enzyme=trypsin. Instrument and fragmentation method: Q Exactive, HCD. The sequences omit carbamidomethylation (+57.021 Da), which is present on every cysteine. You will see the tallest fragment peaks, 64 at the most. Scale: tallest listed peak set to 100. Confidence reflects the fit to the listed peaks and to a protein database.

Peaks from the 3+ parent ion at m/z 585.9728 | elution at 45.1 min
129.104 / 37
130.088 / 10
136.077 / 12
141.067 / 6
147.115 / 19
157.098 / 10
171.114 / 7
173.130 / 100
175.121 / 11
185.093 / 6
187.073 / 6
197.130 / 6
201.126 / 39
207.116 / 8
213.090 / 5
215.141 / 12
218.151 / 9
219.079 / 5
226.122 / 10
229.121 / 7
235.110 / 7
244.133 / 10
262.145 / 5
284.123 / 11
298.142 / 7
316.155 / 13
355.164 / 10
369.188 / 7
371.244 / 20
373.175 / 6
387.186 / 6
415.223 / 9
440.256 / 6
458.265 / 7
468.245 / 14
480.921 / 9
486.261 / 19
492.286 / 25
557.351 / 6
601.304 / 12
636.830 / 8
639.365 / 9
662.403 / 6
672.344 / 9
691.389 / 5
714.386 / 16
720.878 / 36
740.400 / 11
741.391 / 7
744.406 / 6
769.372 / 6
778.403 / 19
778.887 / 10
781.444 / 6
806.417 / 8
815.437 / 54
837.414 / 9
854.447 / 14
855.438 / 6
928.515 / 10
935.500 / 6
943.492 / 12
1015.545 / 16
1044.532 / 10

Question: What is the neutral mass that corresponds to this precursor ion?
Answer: 1754.897 Da, which is the difference m/z − 1.00728 multiplied by 3.

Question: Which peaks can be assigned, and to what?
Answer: y1-H2O (129.104); y1-NH3 (130.088); y1 (147.115); a2 (173.130); b2 (201.126); y2 (218.151); b3-H2O (298.142); b3 (316.155); y14 3+ (480.921); y12 2+ (636.830); y13 2+ (672.344); y7 (691.389); y14 2+ (720.878); y15-H2O 2+ (769.372); y15 2+ (778.403); y8 (806.417); y9 (943.492); y10 (1044.532)

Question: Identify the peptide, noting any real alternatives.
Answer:
1. SLDPADLTHDTTGLTAK (99%)